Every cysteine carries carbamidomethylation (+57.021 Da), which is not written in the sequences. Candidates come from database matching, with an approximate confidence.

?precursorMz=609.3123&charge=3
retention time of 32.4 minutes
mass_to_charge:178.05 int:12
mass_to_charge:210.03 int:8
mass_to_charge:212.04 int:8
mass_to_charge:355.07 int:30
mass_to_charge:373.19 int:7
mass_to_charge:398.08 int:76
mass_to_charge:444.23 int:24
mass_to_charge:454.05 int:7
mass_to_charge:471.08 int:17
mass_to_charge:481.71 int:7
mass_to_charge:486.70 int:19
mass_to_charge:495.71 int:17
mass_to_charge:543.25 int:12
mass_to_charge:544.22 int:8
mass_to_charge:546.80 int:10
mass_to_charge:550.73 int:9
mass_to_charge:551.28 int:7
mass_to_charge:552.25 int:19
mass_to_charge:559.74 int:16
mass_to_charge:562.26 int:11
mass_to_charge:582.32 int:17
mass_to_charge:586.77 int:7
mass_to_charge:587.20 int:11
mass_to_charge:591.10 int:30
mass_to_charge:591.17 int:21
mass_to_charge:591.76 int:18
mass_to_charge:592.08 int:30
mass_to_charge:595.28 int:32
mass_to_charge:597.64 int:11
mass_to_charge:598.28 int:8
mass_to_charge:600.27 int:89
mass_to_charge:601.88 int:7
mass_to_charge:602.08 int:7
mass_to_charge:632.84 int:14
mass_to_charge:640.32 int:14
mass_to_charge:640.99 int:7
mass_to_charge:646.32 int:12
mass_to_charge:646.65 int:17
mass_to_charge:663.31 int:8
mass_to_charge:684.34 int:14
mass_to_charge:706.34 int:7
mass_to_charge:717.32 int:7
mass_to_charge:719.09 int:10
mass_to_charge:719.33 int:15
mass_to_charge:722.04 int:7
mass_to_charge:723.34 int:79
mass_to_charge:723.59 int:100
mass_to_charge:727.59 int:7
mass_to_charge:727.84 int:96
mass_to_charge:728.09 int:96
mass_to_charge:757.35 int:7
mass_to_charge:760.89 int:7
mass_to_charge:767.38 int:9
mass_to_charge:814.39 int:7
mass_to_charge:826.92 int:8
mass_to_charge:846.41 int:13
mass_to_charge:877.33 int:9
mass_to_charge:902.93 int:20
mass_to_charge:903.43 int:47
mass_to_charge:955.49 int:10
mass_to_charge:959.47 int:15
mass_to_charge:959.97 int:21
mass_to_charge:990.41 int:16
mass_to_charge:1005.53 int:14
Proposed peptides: unidentified
Observed mass: 1824.915 Da

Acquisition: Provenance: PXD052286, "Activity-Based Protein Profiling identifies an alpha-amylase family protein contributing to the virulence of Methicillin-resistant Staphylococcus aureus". organism=Staphylococcus aureus. Enzyme: trypsin. Fragmentation was carried out by CID, with LTQ Orbitrap as the instrument.